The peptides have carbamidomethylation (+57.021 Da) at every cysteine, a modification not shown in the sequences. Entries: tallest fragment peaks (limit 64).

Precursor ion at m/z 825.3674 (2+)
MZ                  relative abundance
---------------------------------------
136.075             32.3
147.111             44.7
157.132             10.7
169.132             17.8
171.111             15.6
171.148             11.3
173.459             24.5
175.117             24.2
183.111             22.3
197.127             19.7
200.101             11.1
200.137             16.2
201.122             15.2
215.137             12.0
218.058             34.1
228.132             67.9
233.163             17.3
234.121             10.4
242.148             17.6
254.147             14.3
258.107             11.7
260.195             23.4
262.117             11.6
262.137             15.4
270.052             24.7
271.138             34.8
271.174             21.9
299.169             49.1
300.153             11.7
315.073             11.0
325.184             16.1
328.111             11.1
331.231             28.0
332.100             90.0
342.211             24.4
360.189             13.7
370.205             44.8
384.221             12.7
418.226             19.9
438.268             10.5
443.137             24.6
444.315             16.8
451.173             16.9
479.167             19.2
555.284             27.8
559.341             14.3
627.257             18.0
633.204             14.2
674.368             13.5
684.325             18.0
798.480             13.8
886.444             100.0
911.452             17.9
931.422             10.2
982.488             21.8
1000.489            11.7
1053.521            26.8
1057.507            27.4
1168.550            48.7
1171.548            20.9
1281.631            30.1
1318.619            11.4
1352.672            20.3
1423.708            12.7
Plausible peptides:
  CGNFNGNPDDDLALK (confidence 99%)
Modified residues: only the fixed ones
Bonds covered: 12 of 14
Observed mass: 1648.720 Da
Order not shown by the fragments: C1-G2, P8-D9
Matched peaks:
* 886.444 = y8
* 332.100 = b3
* 147.111 = y1
* 218.058 = b2
* 331.231 = y3
* 1057.507 = y10
* 443.137 = int PDDD
* 260.195 = y2
* 1171.548 = y11
* 479.167 = b4
* 627.257 = int PDDDLA
* 451.173 = a4
* 444.315 = y4
* 559.341 = y5
* 633.204 = b6-NH3
* 674.368 = y6
* 1000.489 = y9
* 300.153 = int DLA
* 1318.619 = y12
* 328.111 = int PDD
* 315.073 = b3-NH3

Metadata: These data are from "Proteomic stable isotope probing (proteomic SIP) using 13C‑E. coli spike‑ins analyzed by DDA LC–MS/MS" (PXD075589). Benchmarking of proteomic stable isotope probing: peptides from E. coli grown with defined 13C enrichment (2%, 5%, 50%) were spiked into mouse fecal microbiome peptides at 10:1 or 100:1 ratios, in triplicate. The aim was to assess detection and atom% quantification of labeled peptides in a complex community background. Sample details: organism: mouse gut microbiome with Escherichia coli spike-in; material: feces peptides spiked with E. coli peptides; treatment: 13C-labeled E. coli peptide spike-in; dose: 50 atom% 13C. Protein digestion was performed with trypsin. Spectra from Orbitrap Fusion, fragmentation method HCD.